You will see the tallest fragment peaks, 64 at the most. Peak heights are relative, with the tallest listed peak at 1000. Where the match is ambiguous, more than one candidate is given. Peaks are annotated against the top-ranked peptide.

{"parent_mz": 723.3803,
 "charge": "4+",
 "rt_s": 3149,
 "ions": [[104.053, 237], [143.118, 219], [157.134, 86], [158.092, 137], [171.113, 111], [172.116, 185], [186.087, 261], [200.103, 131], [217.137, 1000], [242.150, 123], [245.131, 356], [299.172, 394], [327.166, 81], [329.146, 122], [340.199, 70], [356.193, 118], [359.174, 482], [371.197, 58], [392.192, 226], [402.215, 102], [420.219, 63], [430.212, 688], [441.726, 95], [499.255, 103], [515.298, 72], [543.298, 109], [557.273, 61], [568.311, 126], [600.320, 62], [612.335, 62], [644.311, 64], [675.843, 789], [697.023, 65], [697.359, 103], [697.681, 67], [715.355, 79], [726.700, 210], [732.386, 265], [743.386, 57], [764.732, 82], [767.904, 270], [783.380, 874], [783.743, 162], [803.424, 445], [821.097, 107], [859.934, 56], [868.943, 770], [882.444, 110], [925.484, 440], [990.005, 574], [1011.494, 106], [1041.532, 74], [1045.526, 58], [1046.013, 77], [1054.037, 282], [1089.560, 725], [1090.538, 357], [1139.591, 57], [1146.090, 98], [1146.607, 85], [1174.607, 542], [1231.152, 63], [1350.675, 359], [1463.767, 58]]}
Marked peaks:
- 420.219: y4
- 557.273: y5 +H
- 783.380: y7 +PE
- 392.192: y7^2+
- 882.444: y8 +V
- 441.726: y8^2+
- 1011.494: y9 +E
- 1139.591: y10 +K
- 1350.675: y12 +PN
- 675.843: y12^2+
- 1463.767: y13 +L
- 732.386: y13^2+
- 767.904: y14^2+ +A
- 803.424: y15^2+ +A
- 868.943: y16^2+ +M
- 925.484: y17^2+ +I
- 990.005: y18^2+ +E
- 1054.037: y19^2+ +Q
- 1089.560: y20^2+ +A
- 726.700: y20^3+
- 1146.090: y21^2+ +I
- 1174.607: y22^2+ +G
- 1231.152: y23^2+ +I
- 821.097: y23^3+
- 245.131: b2 +MI
- 359.174: b3 +N
- 430.212: b4 +A
- 543.298: b5 +I
- 600.320: b6 +G
- 1041.532: b10
- 158.092: y1-NH3
- 402.215: y4-H2O
- 859.934: y16-H2O^2+
- 1045.526: y19-NH3^2+
- 217.137: a2
- 515.298: a5
- 143.118: int IG-CO
- 171.113: int IG
- 186.087: int NA
- 200.103: int AQ
- 242.150: int AIG
- 299.172: int INA
- 329.146: int AQE
- 340.199: int PNK
- 356.193: int NAIG
- 568.311: int PNKEV
- 104.053: imm(M)
Peptide: MINAIGIAQEIMAALPNKEVPEHTSGR
Certainty: confident, 99%
Chemical formula: C124H208N36O39S2; Calculated monoisotopic mass: 2889.4841 Da; Matched intensity: 88%; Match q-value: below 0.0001; Protein match: Peptidase T (pepT, F0RG00); Taxon: Cellulophaga lytica; Measured neutral mass: 2889.492 Da; Order not fixed by the main ion series: M1-I2, P16-N17, P21-E22, T24-R27

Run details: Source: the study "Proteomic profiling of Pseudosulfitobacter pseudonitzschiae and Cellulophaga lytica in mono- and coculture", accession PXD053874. The study's record names Cellulophaga lytica and Pseudosulfitobacter pseudonitzschiae. Proteins were proteolysed with trypsin. Measured on Orbitrap Exploris 480 (HCD).